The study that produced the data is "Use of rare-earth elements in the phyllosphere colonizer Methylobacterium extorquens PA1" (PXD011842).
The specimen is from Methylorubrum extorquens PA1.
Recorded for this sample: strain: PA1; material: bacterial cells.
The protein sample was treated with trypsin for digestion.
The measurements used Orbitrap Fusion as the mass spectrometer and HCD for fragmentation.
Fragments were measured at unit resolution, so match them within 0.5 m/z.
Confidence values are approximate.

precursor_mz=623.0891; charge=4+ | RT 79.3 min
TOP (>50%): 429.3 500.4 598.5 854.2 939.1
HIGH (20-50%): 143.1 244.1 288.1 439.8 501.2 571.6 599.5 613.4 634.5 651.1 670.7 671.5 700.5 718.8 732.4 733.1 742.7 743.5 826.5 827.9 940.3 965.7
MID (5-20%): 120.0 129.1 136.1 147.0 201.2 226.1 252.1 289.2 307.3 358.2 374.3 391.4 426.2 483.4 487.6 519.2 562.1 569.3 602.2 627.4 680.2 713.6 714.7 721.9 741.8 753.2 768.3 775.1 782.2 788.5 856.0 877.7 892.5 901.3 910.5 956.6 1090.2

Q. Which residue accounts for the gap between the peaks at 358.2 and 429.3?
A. Gap of 71.1 observed, consistent with residue mass 71.0 for alanine (A).

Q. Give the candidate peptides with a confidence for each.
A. RLPLFDPLHPNYAGDLGLAANPK
Chance of being right: 0.99
Alternative assignments: n/a

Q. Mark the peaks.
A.
147.0,y1
244.1,y2
358.2,y3
429.3,y4
500.4,y5
613.4,y6
307.3,y6^2
627.4,b5
742.7,b6
651.1,b11^2
732.4,b12^2
768.3,b13^2
854.2,b15^2
910.5,b16^2
939.1,b17^2
129.1,y1-H2O or a1
670.7,y7 or y19^3
120.0,imm. F
136.1,imm. Y
501.2,y5 13C

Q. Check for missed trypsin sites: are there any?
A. 1 found, after R1.

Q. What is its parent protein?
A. Thiamine pyrophosphate-binding protein (KEC54_26360, A0AAX3WGC1), residues 248 to 270; it is shared, with other genes numbering 2.

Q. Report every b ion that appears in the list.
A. b5, b6, b11, b12, b13, b15, b16 and b17.

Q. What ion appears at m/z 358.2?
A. For m/z 358.2, the assignment is y3: the last 3 residues (NPK), charge 1+.